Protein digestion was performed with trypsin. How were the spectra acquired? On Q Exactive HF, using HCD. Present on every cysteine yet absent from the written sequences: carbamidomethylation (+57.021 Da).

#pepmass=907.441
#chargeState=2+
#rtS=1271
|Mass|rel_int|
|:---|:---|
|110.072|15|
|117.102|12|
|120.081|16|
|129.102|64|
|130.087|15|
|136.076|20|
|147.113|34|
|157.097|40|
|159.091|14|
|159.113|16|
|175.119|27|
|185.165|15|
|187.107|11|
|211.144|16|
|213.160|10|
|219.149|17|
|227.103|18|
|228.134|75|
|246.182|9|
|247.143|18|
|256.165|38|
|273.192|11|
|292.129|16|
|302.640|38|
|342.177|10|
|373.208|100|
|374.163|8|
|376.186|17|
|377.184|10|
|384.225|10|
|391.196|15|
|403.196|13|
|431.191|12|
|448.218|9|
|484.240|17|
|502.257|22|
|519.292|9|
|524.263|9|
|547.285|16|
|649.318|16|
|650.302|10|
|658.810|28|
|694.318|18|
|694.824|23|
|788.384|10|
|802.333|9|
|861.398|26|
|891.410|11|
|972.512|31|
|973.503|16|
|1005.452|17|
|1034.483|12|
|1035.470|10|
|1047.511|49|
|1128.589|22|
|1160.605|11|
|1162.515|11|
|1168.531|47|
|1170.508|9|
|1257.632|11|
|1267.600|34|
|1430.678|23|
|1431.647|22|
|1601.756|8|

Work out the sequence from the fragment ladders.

The neutral mass is 1812.867 Da for the 2+ precursor at m/z 907.441.

y series | from C-terminus | start H2O + H+ (19.018):
y1 147.113: +128.095 = K
y3 373.208: +226.095 = possibly E + P
y4 502.257: +129.049 = perhaps E
y5 649.318: +147.061 = F
y7 891.410: +242.092 = possibly N + Q
y8 1005.452: +114.042 = N
y9 1168.531: +163.079 = Y
y10 1267.600: +99.069 = V
y11 1430.678: +163.078 = Y
Beyond the last y ion, up to the whole peptide (MH+): 383.20 = a gap of unknown composition

b series, read from the N-terminus, starting from a proton (1.007):
b ion 157.097: +156.090 = possibly R, or G + V
b ion 256.165: +99.068 = V
b ion 384.225: +128.060 = Q
b ion 547.285: +163.060 = Y

Combined: [156.090]VQYVYN[242.092]F[129.049][226.095]K. These steps give only the mass of each gap.

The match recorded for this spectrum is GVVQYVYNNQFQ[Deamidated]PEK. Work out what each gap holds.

Gap 156.090 -> GV (156.090)
Gap 242.092 -> NQ (242.102)
Gap 129.049 -> Q[Deamidated] (129.043)
Gap 226.095 -> PE (226.095)
Peptide mass: 1812.868 Da (calculated).

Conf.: near certain
Fragment annotation:
- immonium F, 120.081
- a2, 129.102
- y1-NH3, 130.087
- immonium Y, 136.076
- y1, 147.113
- b2, 157.097
- int. Q[Deamidated]P, 227.103
- int. VQ, 228.134
- b3, 256.165
- int. QY, 292.129
- y3, 373.208
- int. VYN, 377.184
- b4, 384.225
- int. VQY, 391.196
- y4-H2O, 484.240
- y4, 502.257
- a5, 519.292
- b5, 547.285
- y5, 649.318
- y7, 891.410
- y8, 1005.452
- y9, 1168.531
- y10, 1267.600
- y11, 1430.678